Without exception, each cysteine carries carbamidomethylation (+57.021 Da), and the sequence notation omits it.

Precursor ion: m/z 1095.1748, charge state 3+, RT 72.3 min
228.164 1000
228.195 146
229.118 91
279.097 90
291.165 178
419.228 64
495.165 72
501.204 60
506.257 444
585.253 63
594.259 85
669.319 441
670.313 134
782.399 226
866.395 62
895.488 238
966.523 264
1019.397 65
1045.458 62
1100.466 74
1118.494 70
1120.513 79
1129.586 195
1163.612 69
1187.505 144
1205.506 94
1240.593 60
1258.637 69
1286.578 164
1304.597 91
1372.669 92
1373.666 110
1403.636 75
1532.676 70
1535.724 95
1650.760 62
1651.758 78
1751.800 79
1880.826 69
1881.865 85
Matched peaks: internal VE 229.12 | internal DY 279.10 | y3 291.17 | y4 419.23 | b9-H2O²⁺ 501.20 | y5 506.26 | b11-H2O²⁺ 594.26 | y6 669.32 | y7 782.40 | y8 895.49 | y9 966.52 | b10-H2O 1100.47 | b10 1118.49 | y10 1129.59 | b11-H2O 1187.51 | b11 1205.51 | b12-H2O 1286.58 | b12 1304.60 | y12 1372.67 | y12 iso1 1373.67 | b13 1403.64 | b14 1532.68 | y13 1535.72 | y14 1650.76 | y14 iso1 1651.76 | y15 1751.80 | y16 1880.83
Assignment: SPHW(ox)GSTYSVSVVETDYDQYALLYSQGSK
Probability correct: 45%
Also possible: SP(ox)HWGSTYSVSVVETDYDQYALLYSQGSK [20%]; SPH(ox)WGSTYSVSVVETDYDQYALLYSQGSK [5%]; none of these [30%]
The doubt is over which residue is modified.
Precursor neutral mass: 3282.503 Da

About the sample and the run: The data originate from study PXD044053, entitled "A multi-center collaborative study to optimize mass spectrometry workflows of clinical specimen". The sample was taken from Homo sapiens. Proteins were proteolysed with trypsin. Fragmentation method: HCD.